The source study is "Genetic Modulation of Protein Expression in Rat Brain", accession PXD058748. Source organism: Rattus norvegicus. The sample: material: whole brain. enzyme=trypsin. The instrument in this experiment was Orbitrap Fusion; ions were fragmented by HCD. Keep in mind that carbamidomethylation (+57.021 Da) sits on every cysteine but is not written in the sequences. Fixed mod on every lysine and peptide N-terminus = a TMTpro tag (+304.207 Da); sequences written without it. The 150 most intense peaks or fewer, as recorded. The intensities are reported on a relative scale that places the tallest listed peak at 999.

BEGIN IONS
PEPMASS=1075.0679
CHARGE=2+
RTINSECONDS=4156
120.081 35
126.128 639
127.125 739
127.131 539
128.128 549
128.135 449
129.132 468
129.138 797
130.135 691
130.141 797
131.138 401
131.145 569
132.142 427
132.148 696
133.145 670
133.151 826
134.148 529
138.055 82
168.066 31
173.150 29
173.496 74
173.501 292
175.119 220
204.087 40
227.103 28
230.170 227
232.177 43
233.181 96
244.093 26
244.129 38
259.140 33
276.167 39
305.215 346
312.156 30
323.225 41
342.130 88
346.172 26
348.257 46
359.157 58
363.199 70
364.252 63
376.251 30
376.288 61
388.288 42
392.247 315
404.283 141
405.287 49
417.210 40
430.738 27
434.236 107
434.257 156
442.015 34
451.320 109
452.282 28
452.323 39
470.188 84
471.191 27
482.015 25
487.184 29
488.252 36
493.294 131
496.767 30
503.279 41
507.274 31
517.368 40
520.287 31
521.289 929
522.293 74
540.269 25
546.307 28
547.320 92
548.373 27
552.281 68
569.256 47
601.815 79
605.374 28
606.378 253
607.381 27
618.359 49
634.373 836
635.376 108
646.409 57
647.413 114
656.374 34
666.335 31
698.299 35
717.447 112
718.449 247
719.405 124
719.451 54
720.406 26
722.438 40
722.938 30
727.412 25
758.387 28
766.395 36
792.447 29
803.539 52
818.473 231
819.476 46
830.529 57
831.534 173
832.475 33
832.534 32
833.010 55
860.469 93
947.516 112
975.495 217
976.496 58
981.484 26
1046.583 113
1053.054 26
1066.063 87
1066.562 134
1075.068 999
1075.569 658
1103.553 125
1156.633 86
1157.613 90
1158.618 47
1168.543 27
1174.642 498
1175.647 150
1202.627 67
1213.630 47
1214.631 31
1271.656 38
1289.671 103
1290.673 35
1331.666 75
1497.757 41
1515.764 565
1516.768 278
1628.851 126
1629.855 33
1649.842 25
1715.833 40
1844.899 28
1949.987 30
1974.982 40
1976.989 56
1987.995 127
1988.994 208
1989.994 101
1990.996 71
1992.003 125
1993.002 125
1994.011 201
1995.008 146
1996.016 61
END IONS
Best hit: SELPEDQVEVTALASTR
Certainty: very strong
Molecular formula: C85[13C]7H154N22[15N]2O34; Calculated mass: 2148.1235 Da; Error: -1.0 ppm; Explained intensity: 79%; Cleavages seen: 15 of 16; Taxon: Rattus norvegicus; Observed mass: 2148.121 Da
Assignments: 126.128 -> reporter ion, 127.125 -> reporter ion, 127.131 -> reporter ion, 128.128 -> reporter ion, 128.135 -> reporter ion, 129.132 -> reporter ion, 129.138 -> reporter ion, 130.135 -> reporter ion, 130.141 -> reporter ion, 131.138 -> reporter ion, 131.145 -> reporter ion, 132.142 -> reporter ion, 132.148 -> reporter ion, 133.145 -> reporter ion, 133.151 -> reporter ion, 134.148 -> reporter ion, 175.119 -> y1+, 227.103 -> PE internal, 244.093 -> DQ internal, 259.140 -> y2-NH3+, 276.167 -> y2+, 305.215 -> tag ion, 342.130 -> PED internal, 346.172 -> y3-NH3+, 363.199 -> y3+, 364.252 -> a1+, 392.247 -> b1+, 417.210 -> y4-NH3+, 434.236 -> y4+, 470.188 -> PEDQ internal, 471.191 -> PEDQ internal isotope, 493.294 -> a2+, 503.279 -> b2-H2O+, 521.289 -> b2+, 522.293 -> b2+ isotope, 547.320 -> y5+, 569.256 -> PEDQV internal, 606.378 -> a3+, 607.381 -> a3+ isotope, 618.359 -> y6+, 634.373 -> b3+, 635.376 -> b3+ isotope, 698.299 -> PEDQVE internal, 719.405 -> y7+, 720.406 -> y7+ isotope, 758.387 -> y14++, 818.473 -> y8+, 819.476 -> y8+ isotope, 832.475 -> a5+, 860.469 -> b5+, 947.516 -> y9+, 975.495 -> b6+, 976.496 -> b6+ isotope, 1046.583 -> y10+, 1066.063 -> precursor-H2O++, 1066.562 -> precursor-NH3++, 1075.068 -> precursor++, 1075.569 -> precursor++ isotope, 1103.553 -> b7+, 1156.633 -> y11-H2O+, 1157.613 -> y11-NH3+, 1158.618 -> y11-NH3+ isotope, 1174.642 -> y11+, 1175.647 -> y11+ isotope, 1202.627 -> b8+, 1271.656 -> y12-H2O+, 1289.671 -> y12+, 1290.673 -> y12+ isotope, 1331.666 -> b9+, 1497.757 -> y14-H2O+, 1515.764 -> y14+, 1516.768 -> y14+ isotope, 1628.851 -> y15+, 1629.855 -> y15+ isotope